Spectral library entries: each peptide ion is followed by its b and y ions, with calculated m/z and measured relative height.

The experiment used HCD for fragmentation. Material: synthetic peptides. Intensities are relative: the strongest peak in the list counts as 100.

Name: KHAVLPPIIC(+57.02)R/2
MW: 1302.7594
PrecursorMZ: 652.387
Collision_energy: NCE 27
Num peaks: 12
175.119 5 y(1)
266.161 24 b(2)
337.198 11 b(3)
436.267 14 b(4)
549.351 40 b(5)
588.340 97 y(10)++
658.370 6 y(5)
755.423 100 y(6)
868.507 32 y(7)
967.576 32 y(8)
1038.613 60 y(9)
1175.672 3 y(10)

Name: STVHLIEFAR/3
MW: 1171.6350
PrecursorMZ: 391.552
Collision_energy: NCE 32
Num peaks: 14
175.119 51 y(1)
189.087 11 b(2)
246.156 25 y(2)
393.224 66 y(3)
425.214 29 b(4)
443.251 42 y(7)++
492.785 2 y(8)++
522.267 73 y(4)
538.298 20 b(5)
543.309 2 y(9)++
635.351 87 y(5)
651.382 2 b(6)
748.435 100 y(6)
885.494 16 y(7)

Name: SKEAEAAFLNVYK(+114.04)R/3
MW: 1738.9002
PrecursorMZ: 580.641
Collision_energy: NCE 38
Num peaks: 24
173.092 3 b(3)++
175.119 30 y(1)
216.134 10 b(2)
290.664 2 y(3)++
308.650 1 b(6)++
340.198 2 y(4)++
344.169 2 b(7)++
345.177 8 b(3)
416.214 10 b(4)
417.257 20 y(2)
474.245 1 b(9)++
545.257 9 b(5)
580.320 100 y(3)
616.294 21 b(6)
679.389 51 y(4)
687.331 41 b(7)
793.432 100 y(5)
834.399 31 b(8)
906.516 26 y(6)
947.483 5 b(9)
1053.584 9 y(7)
1061.526 4 b(10)
1124.621 3 y(8)
1195.658 2 y(9)

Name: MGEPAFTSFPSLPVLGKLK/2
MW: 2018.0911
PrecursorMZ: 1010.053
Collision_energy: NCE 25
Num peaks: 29
147.113 2 y(1)
260.197 3 y(2)
318.112 5 b(3)
415.165 1 b(4)
445.313 6 y(4)
486.202 8 b(5)
558.397 5 y(5)
633.270 14 b(6)
734.318 7 b(7)
754.519 25 y(7)
767.456 6 y(14)++
802.974 2 y(15)++
821.350 8 b(8)
851.501 100 y(16)++
867.603 3 y(8)
916.022 6 y(17)++
937.000 2 b(18)++
944.533 4 y(18)++
954.635 3 y(9)
968.418 13 b(9)
1051.687 82 y(10)
1198.756 19 y(11)
1265.587 5 b(12)
1285.788 32 y(12)
1386.836 39 y(13)
1533.904 15 y(14)
1574.792 2 b(15)
1604.941 5 y(15)
1701.994 7 y(16)

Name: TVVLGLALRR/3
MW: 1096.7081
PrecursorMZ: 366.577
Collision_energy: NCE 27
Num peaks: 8
175.119 5 y(1)
201.123 11 b(2)
343.227 10 y(6)++
399.769 26 y(7)++
449.303 100 y(8)++
498.837 7 y(9)++
515.341 2 y(4)
685.447 5 y(6)

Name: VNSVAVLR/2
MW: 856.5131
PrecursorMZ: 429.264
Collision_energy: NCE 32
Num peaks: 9
175.119 27 y(1)
214.119 25 b(2)
288.203 7 y(2)
301.151 12 b(3)
387.271 15 y(3)
458.309 96 y(4)
557.377 31 y(5)
644.409 100 y(6)
758.452 50 y(7)